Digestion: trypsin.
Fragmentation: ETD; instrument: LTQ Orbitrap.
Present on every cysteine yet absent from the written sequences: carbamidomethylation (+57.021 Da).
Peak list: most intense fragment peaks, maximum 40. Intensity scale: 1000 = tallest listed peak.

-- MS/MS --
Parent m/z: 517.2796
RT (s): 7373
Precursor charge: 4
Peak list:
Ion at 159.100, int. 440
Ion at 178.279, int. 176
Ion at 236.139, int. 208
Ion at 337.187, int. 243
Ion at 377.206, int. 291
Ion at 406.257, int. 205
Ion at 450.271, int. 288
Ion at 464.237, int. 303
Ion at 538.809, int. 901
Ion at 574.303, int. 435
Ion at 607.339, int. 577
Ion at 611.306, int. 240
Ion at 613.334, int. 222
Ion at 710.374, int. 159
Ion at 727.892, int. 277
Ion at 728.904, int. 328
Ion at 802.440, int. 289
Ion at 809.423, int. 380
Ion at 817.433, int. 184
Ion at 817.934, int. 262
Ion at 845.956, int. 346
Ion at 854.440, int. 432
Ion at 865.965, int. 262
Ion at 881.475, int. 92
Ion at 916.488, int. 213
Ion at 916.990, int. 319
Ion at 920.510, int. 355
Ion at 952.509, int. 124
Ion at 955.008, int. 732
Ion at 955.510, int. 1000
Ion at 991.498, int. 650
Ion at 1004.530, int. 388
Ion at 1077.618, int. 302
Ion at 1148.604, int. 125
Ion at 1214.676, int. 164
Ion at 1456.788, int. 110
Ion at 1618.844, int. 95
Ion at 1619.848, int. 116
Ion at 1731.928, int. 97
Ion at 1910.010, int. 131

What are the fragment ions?
- z1, 159.100
- z3, 377.206
- z4, 464.237
- z5, 611.306
- z6, 710.374
- z8, 920.510
- z9^2, 538.809
- z10^2, 607.339
- z13^2, 727.892
- z14^2, 809.423
- z15^2, 865.965
- z16^2, 916.488
- c2, 236.139
- c3, 337.187
- c4, 450.271
- c5, 613.334
- c8, 854.440
- c9, 991.498
- c10^2, 574.303
- c13^2, 728.904
- c14^2, 802.440
- c15^2, 845.956
- c16^2, 881.475
- c17^2, 955.008
- z9+1, 1077.618
- z10+1, 1214.676
- z14+1, 1618.844
- z15+1, 1731.928
- z16^2 13C, 916.990
- c17^2 13C, 955.510
- z14+1 13C, 1619.848

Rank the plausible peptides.
FATLYSPGHRIPVFSAFR, 99%

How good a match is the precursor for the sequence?
The mass error is -0.2 ppm, as the calculated m/z is 517.2797.